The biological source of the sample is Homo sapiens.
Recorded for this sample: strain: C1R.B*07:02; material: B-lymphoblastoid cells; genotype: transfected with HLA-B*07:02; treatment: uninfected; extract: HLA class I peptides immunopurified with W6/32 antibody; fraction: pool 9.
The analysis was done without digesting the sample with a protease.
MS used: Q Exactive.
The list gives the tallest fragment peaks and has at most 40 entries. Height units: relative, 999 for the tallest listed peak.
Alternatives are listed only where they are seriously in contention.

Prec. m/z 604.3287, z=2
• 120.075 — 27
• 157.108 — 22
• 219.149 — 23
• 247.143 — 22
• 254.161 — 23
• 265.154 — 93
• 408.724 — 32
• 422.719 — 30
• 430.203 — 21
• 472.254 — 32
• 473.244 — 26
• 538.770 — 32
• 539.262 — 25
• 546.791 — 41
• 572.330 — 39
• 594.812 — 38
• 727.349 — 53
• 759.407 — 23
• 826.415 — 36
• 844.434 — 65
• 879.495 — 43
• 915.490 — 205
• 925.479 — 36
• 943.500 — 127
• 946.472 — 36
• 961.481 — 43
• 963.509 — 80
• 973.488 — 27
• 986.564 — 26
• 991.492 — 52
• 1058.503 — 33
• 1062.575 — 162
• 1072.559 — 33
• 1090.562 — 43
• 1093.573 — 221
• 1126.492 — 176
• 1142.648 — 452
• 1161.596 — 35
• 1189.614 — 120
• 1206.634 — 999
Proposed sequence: RPM(ox)DKTVVFV
Probability correct: 90%
PTMs: oxidation on M3
Formula: C54H90N14O15S
Theoretical neutral mass: 1206.6431 Da
Bonds covered: 4 of 9
From protein: Outer kinetochore KNL1 complex subunit KNL1 (KNL1, Q8NG31)
Observed mass: 1206.643 Da
Order taken from the database: R1-P2, M3-V7
Explained peaks:
• 120.075 — 27 = unknown
• 157.108 — 22 = unknown
• 219.149 — 23 = unknown
• 247.143 — 22 = y2-18
• 254.161 — 23 = b2
• 265.154 — 93 = y2
• 408.724 — 32 = unknown
• 422.719 — 30 = b7^2
• 430.203 — 21 = unknown
• 472.254 — 32 = b8^2
• 473.244 — 26 = unknown
• 538.770 — 32 = unknown
• 539.262 — 25 = unknown
• 546.791 — 41 = unknown
• 572.330 — 39 = prec-64^2
• 594.812 — 38 = unknown
• 727.349 — 53 = b6-18
• 759.407 — 23 = unknown
• 826.415 — 36 = b7-18
• 844.434 — 65 = b7
• 879.495 — 43 = unknown
• 915.490 — 205 = unknown
• 925.479 — 36 = unknown
• 943.500 — 127 = b8
• 946.472 — 36 = unknown
• 961.481 — 43 = unknown
• 963.509 — 80 = unknown
• 973.488 — 27 = unknown
• 986.564 — 26 = unknown
• 991.492 — 52 = unknown
• 1058.503 — 33 = unknown
• 1062.575 — 162 = a9
• 1072.559 — 33 = b9-18
• 1090.562 — 43 = b9
• 1093.573 — 221 = unknown
• 1126.492 — 176 = unknown
• 1142.648 — 452 = unknown
• 1161.596 — 35 = unknown
• 1189.614 — 120 = unknown
• 1206.634 — 999 = unknown